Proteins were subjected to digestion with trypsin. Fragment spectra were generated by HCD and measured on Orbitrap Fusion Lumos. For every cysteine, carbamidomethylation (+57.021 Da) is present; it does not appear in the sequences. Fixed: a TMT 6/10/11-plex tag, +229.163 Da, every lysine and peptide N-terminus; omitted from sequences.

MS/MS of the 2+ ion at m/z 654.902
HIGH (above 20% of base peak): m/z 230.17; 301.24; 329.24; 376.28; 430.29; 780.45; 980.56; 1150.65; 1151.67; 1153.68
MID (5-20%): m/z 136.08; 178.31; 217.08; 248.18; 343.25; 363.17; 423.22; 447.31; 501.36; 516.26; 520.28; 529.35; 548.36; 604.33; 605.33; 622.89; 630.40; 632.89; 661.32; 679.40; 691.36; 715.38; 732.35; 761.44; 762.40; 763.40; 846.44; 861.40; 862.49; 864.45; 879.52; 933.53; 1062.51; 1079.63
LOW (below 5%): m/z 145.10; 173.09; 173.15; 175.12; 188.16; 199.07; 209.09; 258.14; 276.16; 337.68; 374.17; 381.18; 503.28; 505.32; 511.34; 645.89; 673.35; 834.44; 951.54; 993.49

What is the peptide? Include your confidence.
VTVTMTAK
ID confidence: near certain
Alternative assignments: none

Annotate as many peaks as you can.
whole tag = 230.17; a(1) = 301.24; b(1) = 329.24; y(1) = 376.28; b(2) = 430.29; y(2) = 447.31; a(3) = 501.36; b(3)-H2O = 511.34; b(3) = 529.35; y(3) = 548.36; b(4) = 630.40; precursor-H2O++ = 645.89; y(4) = 679.40; b(5) = 761.44; y(5) = 780.45; b(6) = 862.49; y(6) = 879.52; b(7) = 933.53; y(7) = 980.56

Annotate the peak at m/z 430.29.
m/z 430.29 represents b(2), namely the first 2 residues (VT), charge 1+.

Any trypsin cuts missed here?
No site was missed.

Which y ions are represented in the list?
y1, y2, y3, y4, y5, y6 and y7.